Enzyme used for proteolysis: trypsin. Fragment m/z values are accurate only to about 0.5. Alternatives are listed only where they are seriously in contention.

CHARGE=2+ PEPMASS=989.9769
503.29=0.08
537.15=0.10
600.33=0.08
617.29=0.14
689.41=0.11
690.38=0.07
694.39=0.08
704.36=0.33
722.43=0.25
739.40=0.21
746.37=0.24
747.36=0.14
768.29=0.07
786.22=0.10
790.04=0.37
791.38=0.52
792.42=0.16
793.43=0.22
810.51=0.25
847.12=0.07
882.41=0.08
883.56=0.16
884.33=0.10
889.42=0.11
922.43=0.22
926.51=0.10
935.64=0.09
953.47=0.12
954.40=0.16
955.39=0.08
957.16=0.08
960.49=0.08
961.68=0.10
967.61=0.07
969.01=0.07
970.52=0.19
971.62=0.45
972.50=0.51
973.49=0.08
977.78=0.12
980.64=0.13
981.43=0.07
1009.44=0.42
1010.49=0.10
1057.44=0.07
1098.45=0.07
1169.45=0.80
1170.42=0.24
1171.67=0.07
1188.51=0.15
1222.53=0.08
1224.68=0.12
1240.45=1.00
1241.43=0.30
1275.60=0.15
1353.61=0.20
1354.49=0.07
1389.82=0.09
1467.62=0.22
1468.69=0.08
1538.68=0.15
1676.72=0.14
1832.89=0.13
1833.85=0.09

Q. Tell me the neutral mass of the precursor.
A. By the relation M = (m/z − 1.00728) × 2, M is 1977.939 Da.

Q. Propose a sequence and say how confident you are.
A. LVEVANLAC[Carbamidomethyl]SMSSNAEGVK
How sure: 90%

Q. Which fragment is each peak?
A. [(503.29, "y5"), (600.33, "y6-17"), (617.29, "y6"), (704.36, "y7"), (722.43, "b7-17"), (739.40, "b7"), (791.38, "y8"), (793.43, "b8-17"), (810.51, "b8"), (922.43, "y9"), (953.47, "b9-17"), (970.52, "b9"), (1009.44, "y10"), (1010.49, "y10 M+1"), (1057.44, "b10"), (1169.45, "y11"), (1170.42, "y11 M+1"), (1188.51, "b11"), (1222.53, "y12-18"), (1240.45, "y12"), (1241.43, "y12 M+1"), (1275.60, "b12"), (1353.61, "y13"), (1354.49, "y13 M+1"), (1467.62, "y14"), (1468.69, "y14 M+1"), (1538.68, "y15"), (1676.72, "b16"), (1832.89, "b18"), (1833.85, "b18 M+1")]

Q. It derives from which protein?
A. Catenin alpha-2 (CGI_10024442, K1QV87), residues 428 to 446 (not unique: other genes encoding it, 4).

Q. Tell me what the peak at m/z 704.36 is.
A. At m/z 704.36 the ion is y7, which denotes the last 7 residues (SNAEGVK), charge 1+.

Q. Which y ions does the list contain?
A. y5, y6, y7, y8, y9, y10, y11, y12, y13, y14 and y15.

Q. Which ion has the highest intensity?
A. The ion y12 accounts for m/z 1240.45: the last 12 residues (ACSMSSNAEGVK), charge 1+.